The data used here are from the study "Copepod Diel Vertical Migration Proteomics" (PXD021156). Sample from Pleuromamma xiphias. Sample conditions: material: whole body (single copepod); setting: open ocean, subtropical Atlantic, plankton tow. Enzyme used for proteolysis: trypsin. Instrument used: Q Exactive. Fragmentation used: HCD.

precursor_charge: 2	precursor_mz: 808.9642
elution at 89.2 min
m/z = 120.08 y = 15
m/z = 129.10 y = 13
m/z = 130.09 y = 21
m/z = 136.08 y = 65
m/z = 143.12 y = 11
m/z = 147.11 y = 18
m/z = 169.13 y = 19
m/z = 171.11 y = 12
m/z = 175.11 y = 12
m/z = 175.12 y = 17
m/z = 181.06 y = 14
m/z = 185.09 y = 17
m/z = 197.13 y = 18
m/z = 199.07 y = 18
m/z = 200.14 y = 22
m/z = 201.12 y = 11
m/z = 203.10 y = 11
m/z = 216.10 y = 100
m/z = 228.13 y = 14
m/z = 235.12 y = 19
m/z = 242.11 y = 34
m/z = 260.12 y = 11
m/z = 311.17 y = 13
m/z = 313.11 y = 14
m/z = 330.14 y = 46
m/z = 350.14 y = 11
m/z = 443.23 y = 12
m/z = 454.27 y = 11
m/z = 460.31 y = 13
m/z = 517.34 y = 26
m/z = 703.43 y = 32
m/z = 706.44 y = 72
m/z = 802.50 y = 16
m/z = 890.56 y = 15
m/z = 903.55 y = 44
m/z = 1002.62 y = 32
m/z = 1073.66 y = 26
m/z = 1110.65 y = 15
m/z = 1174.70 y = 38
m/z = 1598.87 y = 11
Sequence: unidentified
Measured neutral mass: 1615.914 Da